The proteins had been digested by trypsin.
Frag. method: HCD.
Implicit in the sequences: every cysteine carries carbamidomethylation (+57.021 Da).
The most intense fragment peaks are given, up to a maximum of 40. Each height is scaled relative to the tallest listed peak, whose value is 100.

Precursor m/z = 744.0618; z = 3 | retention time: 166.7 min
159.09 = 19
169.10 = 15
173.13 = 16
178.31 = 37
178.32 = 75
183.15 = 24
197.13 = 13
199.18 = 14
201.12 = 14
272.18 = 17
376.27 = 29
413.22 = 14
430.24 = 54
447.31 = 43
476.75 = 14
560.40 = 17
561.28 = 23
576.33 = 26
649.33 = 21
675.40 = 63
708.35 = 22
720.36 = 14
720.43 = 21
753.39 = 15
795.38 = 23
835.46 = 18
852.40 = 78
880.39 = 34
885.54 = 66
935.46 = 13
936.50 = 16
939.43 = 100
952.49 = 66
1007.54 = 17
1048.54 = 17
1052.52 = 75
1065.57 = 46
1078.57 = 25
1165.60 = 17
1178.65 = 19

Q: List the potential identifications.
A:
- WIENPLAQLILSGSFMPGTR: 99%

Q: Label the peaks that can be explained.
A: 159.09 = imm. W | 173.13 = LS-CO internal | 201.12 = LS internal | 272.18 = a2 | 413.22 = y4-NH3 | 430.24 = y4 | 561.28 = y5 | 708.35 = y6 | 753.39 = b6 | 795.38 = y7 | 835.46 = y16-H2O(2+) | 852.40 = y8 | 935.46 = b8-NH3 | 939.43 = y9 | 952.49 = b8 | 1048.54 = b9-NH3 | 1052.52 = y10 | 1065.57 = b9 | 1165.60 = y11 | 1178.65 = b10

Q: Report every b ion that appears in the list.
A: b6, b8, b9 and b10.

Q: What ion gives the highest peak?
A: At m/z 939.43 the ion is y9, which denotes the last 9 residues (SGSFMPGTR), charge 1+.

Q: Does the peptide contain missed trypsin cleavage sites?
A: No missed sites.

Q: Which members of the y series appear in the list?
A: y4, y5, y6, y7, y8, y9, y10 and y11.